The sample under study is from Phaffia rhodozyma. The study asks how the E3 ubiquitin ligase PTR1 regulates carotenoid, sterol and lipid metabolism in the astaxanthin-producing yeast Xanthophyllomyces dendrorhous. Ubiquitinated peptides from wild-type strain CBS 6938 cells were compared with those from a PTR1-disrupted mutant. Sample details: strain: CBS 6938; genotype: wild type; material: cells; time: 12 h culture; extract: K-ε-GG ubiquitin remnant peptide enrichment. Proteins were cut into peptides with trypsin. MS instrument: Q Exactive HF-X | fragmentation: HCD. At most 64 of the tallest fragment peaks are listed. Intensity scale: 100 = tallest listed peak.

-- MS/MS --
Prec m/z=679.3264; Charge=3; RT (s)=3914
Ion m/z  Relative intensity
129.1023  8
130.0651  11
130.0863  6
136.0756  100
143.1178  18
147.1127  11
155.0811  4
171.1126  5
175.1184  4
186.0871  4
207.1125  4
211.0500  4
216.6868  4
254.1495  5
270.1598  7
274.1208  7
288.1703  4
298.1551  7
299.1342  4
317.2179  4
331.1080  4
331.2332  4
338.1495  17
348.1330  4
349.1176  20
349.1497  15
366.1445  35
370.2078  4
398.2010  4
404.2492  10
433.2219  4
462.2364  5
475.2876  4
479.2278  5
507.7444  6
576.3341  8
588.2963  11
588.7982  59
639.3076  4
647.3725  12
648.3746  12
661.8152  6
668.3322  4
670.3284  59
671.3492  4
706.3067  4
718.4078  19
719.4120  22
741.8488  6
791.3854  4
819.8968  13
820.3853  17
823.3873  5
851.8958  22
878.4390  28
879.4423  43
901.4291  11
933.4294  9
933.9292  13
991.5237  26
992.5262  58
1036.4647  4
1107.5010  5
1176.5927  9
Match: GLYGYM[+15.9949]NRPSELYEATR [0.90]
PTMs: oxidation on M6
Molecular formula: C89H134N24O29S
Calculated mass: 2034.9469 Da
Mass error: +5.1 ppm
Intensity explained: 25%
Bond coverage: 7 of 16
Observed mass: 2034.957 Da
Assignments: 136.0756 imm(Y); 143.1178 a2; 171.1126 b2; 175.1184 y1; 639.3076 y5; 668.3322 y11 2+; 741.8488 y12 2+; 791.3854 y13-CH4SO 2+; 819.8968 y14-CH4SO 2+; 823.3873 y13 2+; 851.8958 y14 2+; 901.4291 y15-CH4SO 2+; 933.4294 y15 2+; 933.9292 y15 2+ 13C